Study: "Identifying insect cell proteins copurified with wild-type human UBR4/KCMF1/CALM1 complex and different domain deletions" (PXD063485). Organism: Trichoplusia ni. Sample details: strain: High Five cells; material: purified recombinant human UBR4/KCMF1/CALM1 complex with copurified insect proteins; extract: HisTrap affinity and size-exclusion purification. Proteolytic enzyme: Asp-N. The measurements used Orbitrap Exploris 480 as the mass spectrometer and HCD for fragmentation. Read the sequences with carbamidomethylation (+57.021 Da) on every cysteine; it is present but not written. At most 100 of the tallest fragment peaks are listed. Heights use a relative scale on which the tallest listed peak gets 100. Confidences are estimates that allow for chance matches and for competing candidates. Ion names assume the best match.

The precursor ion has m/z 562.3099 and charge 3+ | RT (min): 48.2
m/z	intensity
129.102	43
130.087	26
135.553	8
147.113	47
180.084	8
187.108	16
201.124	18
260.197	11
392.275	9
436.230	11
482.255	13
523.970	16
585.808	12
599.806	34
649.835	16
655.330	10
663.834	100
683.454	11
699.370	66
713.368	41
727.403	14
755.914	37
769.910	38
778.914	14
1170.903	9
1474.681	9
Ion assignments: 147.11 y1, 260.20 y2, 523.97 y13^3, 599.81 b10^2, 663.83 b11^2, 713.37 b12^2, 769.91 b13^2, 129.10 y1-18, 130.09 y1-17, 727.40 y12-17^2, 187.11 a2
Peptide matches:
1) DVMSRRQEPVQVLK - 90%
Precursor mass error: -0.7 ppm | Explained intensity: 61% | Bond coverage: 5 of 13 | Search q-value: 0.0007 | Species: Trichoplusia ni | Order not shown by the fragments: V2-V10